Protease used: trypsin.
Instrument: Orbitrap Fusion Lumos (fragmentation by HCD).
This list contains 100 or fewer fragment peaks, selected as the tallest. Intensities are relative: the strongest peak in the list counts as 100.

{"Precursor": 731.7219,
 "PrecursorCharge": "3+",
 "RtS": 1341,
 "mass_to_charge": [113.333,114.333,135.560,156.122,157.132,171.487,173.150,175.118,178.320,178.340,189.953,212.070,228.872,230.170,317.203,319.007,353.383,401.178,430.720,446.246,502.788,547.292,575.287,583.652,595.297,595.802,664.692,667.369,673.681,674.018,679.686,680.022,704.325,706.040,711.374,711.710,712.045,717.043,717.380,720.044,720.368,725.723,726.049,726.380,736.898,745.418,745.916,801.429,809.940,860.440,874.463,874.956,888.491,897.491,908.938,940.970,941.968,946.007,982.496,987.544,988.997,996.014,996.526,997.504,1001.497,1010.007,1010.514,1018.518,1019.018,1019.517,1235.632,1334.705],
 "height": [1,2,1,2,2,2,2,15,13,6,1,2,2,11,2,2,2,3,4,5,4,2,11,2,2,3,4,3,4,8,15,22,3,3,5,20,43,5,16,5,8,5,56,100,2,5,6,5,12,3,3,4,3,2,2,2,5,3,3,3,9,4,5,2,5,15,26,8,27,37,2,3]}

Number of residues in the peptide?
The peptide has 14 residues.

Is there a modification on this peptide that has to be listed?
Affirmative: a TMT 6/10/11-plex tag on the N-terminus and a TMT 6/10/11-plex tag on K11.

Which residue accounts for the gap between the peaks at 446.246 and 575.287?
The spacing of 129.041 matches glutamate (E), whose residue mass is 129.043.

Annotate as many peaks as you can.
{"175.118": "y1", "502.788": "y6++", "667.369": "y9++", "745.418": "y10++", "809.940": "y11++", "874.463": "y12++", "317.203": "b1", "446.246": "b2", "575.287": "b3", "704.325": "b4", "860.440": "b5", "430.720": "b5++", "595.297": "b8++", "401.178": "y3-NH3", "987.544": "y6-NH3", "736.898": "y10-NH3++", "801.429": "y11-NH3++", "547.292": "a3", "725.723": "prec-H2O+++", "726.049": "prec-NH3+++", "230.170": "tag ion", "595.802": "b8++ 13C", "726.380": "prec-NH3+++ 13C", "745.916": "y10++ 13C", "874.956": "y12++ 13C"}

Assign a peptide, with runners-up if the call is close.
(tmt)-SEEERVTETQK(tmt)NER
Posterior probability: 99%

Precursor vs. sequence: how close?
A theoretical m/z of 731.7219 puts the error at 0.0 ppm.

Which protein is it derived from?
Radixin (RDX, P35241), residues 510 to 523.

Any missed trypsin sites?
After R5 and K11; 2 in total.